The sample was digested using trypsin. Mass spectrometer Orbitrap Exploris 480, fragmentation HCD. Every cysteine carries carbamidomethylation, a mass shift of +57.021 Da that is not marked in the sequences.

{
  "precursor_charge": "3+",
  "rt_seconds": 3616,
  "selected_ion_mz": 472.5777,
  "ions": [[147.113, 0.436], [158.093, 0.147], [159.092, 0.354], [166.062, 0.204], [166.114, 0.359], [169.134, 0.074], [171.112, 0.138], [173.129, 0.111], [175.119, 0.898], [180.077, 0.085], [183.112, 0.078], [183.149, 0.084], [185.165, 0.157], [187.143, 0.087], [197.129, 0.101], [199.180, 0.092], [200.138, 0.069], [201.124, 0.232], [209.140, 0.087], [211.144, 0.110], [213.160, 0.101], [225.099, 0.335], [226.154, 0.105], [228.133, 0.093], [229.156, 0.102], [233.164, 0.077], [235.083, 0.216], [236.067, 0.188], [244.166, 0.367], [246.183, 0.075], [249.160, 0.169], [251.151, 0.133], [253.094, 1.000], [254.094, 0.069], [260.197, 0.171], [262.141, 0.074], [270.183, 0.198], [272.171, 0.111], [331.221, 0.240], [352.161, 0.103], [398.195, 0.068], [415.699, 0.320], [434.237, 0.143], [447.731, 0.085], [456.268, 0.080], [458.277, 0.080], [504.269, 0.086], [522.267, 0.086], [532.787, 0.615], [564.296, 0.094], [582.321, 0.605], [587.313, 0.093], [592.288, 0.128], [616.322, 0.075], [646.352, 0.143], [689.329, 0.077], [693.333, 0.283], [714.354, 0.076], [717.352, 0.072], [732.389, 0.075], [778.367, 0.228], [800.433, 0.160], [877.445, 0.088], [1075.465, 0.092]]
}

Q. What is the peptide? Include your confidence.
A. DHVGLVWYDRR
Posterior probability: 99%

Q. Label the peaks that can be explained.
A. {"158.093": "y1-NH3", "159.092": "W immonium", "166.114": "y2++", "171.112": "int(GL)", "175.119": "y1", "185.165": "int(LV-CO)", "213.160": "int(LV)", "225.099": "a2", "235.083": "b2-H2O", "253.094": "b2", "270.183": "int(VGL)", "331.221": "y2", "352.161": "b3", "398.195": "y5++", "434.237": "y10+++", "447.731": "y6++", "522.267": "b5", "532.787": "y8++", "582.321": "y9++", "592.288": "y4-NH3", "778.367": "y5-NH3"}